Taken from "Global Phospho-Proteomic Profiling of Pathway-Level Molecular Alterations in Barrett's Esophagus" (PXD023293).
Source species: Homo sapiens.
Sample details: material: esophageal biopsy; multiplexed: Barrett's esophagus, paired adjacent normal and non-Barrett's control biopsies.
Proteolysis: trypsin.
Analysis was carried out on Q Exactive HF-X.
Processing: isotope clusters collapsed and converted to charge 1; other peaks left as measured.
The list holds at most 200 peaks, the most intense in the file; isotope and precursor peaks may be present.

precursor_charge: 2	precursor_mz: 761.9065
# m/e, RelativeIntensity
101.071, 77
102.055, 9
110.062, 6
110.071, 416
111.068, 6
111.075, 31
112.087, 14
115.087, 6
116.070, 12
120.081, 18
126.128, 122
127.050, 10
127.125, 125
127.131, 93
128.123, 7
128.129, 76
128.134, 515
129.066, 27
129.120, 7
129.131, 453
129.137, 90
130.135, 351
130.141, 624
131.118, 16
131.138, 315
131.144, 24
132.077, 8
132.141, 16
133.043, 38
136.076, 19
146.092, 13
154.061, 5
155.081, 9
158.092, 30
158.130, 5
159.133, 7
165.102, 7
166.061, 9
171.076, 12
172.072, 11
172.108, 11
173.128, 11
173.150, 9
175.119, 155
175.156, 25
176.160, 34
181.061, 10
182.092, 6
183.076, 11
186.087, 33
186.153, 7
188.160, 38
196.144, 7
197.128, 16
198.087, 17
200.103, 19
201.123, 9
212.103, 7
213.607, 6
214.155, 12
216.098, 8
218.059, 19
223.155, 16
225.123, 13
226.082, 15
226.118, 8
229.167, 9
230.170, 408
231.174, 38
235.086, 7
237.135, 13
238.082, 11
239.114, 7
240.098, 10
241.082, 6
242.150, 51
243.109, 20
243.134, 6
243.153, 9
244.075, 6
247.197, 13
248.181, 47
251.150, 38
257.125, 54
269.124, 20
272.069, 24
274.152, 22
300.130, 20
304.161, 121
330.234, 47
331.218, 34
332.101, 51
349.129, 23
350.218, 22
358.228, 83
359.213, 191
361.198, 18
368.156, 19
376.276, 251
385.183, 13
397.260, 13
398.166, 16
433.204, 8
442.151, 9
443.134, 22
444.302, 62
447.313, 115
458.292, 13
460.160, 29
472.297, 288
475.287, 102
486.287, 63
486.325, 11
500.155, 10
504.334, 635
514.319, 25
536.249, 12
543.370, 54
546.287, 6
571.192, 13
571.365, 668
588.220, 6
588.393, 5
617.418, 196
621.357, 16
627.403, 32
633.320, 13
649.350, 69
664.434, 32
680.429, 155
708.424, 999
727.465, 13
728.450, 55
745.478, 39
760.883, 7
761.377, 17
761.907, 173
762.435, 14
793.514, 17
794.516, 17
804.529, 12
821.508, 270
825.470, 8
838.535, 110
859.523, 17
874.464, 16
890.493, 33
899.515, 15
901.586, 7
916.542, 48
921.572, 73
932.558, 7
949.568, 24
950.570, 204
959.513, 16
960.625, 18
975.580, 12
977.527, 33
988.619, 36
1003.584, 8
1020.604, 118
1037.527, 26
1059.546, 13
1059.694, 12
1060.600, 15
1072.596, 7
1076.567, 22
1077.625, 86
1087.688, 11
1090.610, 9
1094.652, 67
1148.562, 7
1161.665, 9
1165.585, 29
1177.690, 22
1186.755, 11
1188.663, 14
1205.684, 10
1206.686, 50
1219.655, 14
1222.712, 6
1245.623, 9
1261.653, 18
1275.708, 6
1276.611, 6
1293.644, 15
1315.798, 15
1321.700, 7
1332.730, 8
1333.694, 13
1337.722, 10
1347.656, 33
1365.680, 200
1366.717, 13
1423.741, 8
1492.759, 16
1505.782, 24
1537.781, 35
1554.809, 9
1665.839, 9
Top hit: [TMT6plex]-QQYLQSIEER
Match probability: 0.90
Modifications: a TMT 6/10/11-plex tag on the N-terminus | Matched intensity: 37% | Protein's organism: Homo sapiens | Observed mass: 1521.798 Da | Residues whose order the peaks leave open: L4-Q5
Annotation: 101.071 -> imm Q; 102.055 -> imm E; 112.087 -> imm R-NH3; 126.128 -> reporter; 127.125 -> reporter; 127.131 -> reporter; 128.123 -> reporter; 128.129 -> reporter; 128.134 -> reporter; 129.131 -> reporter; 129.137 -> reporter; 130.135 -> reporter; 130.141 -> reporter; 131.138 -> reporter; 131.144 -> reporter; 132.141 -> reporter 13C; 136.076 -> imm Y; 158.092 -> y1-NH3; 175.119 -> y1; 230.170 -> cleaved tag; 231.174 -> cleaved tag 13C; 304.161 -> y2; 330.234 -> a1; 358.228 -> b1; 433.204 -> y3; 458.292 -> a2; 486.287 -> b2; 546.287 -> y4; 621.357 -> a3; 633.320 -> y5; 649.350 -> b3; 761.907 -> parent++; 874.464 -> y7; 890.493 -> b5; 959.513 -> b6-H2O; 977.527 -> b6; 1037.527 -> y8; 1072.596 -> b7-H2O; 1090.610 -> b7; 1148.562 -> y9-NH3; 1165.585 -> y9; 1219.655 -> b8